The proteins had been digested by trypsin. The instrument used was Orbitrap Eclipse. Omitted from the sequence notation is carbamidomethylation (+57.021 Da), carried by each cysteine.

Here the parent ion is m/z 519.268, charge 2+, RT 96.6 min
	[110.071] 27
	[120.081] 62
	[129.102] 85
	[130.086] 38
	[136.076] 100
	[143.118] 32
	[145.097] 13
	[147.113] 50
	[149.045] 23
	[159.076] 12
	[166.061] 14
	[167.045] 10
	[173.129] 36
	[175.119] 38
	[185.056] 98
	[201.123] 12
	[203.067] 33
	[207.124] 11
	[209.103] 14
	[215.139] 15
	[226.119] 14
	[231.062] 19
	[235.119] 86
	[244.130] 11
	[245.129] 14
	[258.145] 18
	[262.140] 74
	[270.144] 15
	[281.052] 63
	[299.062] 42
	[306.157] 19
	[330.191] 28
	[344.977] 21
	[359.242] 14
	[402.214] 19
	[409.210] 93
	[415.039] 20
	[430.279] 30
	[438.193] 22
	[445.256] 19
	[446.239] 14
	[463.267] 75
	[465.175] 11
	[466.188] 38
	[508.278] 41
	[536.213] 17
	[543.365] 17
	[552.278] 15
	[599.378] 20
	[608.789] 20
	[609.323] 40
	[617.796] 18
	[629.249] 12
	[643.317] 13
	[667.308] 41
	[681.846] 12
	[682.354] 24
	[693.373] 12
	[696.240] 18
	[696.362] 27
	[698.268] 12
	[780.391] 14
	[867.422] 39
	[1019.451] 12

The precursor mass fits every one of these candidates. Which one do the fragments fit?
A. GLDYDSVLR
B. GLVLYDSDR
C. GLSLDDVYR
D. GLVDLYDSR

Selected: C, GLSLDDVYR.

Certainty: 0.99
Identified fragments: 175.119 y(1) +R, 552.278 y(4) +DVY, 667.308 y(5) +D, 780.391 y(6) +L, 867.422 y(7) +S, 258.145 b(3) +GLS, 143.118 a(2), 136.076 immonium Y
Looks chimeric with: DDPHACYSTVFDK, 3+, precursor 518.89. Ions: 147.113 y(1), 231.062 b(2), 262.140 y(2), 409.210 y(3), 465.175 b(4), 508.278 y(4), 536.213 b(5), 609.323 y(5), 696.240 b(6), 696.362 y(6), 1019.451 y(8)